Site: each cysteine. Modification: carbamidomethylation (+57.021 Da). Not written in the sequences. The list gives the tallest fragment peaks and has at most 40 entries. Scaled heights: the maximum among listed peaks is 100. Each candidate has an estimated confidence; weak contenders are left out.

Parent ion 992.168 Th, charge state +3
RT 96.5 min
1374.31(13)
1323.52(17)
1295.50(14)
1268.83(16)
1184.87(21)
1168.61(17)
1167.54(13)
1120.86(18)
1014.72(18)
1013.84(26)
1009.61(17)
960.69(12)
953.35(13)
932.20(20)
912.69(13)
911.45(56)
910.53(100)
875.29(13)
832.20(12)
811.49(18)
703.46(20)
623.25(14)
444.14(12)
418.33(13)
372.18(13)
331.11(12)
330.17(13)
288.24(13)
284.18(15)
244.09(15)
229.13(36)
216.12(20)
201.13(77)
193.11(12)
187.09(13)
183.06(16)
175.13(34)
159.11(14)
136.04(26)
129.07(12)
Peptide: DLTGGYGADVYIEGTGHTSAVPQGLNLLR, 0.99
Formula: C130H204N36O44
Protein match: Erythritol/L-threitol dehydrogenase (eltD, A0QXD8)
Protein positions: 246-274
Organism: Mycolicibacterium smegmatis
Observed mass: 2973.482 Da
Ion assignments:
175.13	y1
288.24	y2
910.53	y8
1009.61	y9
1167.54	y11
1268.83	y12
875.29	y17++
932.20	y18++
1013.84	y19++
1120.86	y21++
1184.87	y23++
1323.52	y26++
229.13	b2
330.17	b3
444.14	b5
201.13	a2
136.04	imm(Y)
911.45	y8 iso1

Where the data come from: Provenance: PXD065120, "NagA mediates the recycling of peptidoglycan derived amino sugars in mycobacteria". Taxonomy: Mycolicibacterium smegmatis. Conditions of this sample: material: whole cells; medium: Middlebrook 7H9; time: mid-exponential phase (OD600 0.8); genotype: nagA deletion mutant. Digestion of the proteins employed trypsin. MS instrument: Orbitrap Fusion. Fragment masses are of low resolution, good to about 0.5 m/z.